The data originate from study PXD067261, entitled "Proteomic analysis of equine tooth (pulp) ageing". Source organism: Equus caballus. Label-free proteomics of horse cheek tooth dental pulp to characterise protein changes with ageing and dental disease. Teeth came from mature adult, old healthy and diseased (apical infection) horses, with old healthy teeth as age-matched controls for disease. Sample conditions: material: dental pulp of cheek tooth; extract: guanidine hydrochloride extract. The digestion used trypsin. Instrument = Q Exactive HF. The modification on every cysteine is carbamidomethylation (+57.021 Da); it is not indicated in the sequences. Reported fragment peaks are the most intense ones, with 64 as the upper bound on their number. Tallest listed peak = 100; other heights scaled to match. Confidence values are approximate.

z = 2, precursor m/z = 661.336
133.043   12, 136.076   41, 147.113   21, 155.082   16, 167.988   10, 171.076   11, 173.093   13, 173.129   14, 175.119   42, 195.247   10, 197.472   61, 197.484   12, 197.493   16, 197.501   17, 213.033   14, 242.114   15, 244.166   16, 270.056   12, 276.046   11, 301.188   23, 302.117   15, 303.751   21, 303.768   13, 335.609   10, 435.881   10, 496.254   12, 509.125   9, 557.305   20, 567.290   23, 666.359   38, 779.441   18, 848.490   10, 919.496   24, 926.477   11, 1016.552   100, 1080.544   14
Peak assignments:
1016.552 y10-CH4SO
175.119 y1
136.076 imm(Y)
666.359 y6
919.496 y9-CH4SO
567.290 y5
779.441 y7
242.114 b3
302.117 int PGM(ox)
1080.544 y10
496.254 y4
926.477 y8
Leading candidate: SGPPGM(ox)LVASYAR
Probability correct: 0.75
Alternative assignments: SGPP(ox)GMLVASYAR (0.20)
Same sequence; the site is what is uncertain.
Neutral mass: 1320.657 Da